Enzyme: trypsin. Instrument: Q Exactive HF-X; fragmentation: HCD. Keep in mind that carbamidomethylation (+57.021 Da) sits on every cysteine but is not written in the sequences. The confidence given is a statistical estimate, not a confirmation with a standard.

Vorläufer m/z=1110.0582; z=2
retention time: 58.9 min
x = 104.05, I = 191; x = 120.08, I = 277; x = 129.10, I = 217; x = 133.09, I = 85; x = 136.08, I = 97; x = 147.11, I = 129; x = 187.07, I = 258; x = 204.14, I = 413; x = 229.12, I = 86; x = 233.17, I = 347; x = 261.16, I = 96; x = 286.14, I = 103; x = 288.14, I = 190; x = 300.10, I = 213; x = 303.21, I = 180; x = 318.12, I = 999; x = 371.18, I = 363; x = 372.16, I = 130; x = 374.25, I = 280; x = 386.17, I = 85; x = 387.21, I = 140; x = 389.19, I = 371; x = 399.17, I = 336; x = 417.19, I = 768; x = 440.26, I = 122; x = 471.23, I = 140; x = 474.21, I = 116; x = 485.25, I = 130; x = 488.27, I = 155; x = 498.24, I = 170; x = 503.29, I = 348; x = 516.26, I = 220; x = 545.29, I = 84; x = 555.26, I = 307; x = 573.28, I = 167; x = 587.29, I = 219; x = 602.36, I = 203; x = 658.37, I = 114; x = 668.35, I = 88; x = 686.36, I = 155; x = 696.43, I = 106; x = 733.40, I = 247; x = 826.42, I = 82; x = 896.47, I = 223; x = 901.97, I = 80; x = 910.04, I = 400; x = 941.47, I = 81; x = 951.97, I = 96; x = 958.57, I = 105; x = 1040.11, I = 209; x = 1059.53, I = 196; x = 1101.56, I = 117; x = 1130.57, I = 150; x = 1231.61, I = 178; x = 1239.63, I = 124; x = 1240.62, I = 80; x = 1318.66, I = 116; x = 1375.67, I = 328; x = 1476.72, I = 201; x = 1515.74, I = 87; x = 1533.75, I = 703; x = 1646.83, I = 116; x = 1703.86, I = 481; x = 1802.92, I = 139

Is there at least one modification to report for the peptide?
No modification to report.

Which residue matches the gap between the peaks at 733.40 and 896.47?
Spacing 163.07 -> tyrosine (Y), residue mass 163.06.

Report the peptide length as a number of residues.
22 residues long.

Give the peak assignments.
{"104.05": "imm M", "129.10": "y_1-18", "136.08": "imm Y", "147.11": "y_1", "187.07": "b_2", "204.14": "y_2", "229.12": "internal VE", "288.14": "internal GMV", "300.10": "b_3-18", "303.21": "y_3", "318.12": "b_3", "374.25": "y_4", "387.21": "internal GMVV", "389.19": "a_4", "399.17": "b_4-18", "417.19": "b_4", "498.24": "b_5-18", "503.29": "y_5", "516.26": "b_5", "545.29": "a_6", "555.26": "b_6-18", "573.28": "b_6", "602.36": "y_6", "658.37": "a_7", "668.35": "b_7-18", "686.36": "b_7", "733.40": "y_7", "826.42": "b_9-18", "896.47": "y_8", "901.97": "y_18^2+", "1059.53": "y_9", "1130.57": "y_10", "1231.61": "y_11", "1318.66": "y_12", "1375.67": "y_13", "1476.72": "y_14", "1515.74": "y_15-18", "1533.75": "y_15", "1646.83": "y_16", "1703.86": "y_17", "1802.92": "y_18"}

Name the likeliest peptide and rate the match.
{"EGMVVGLGTGSTAYYMVEAVGK": "99%"}

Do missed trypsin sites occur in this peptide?
The peptide contains none.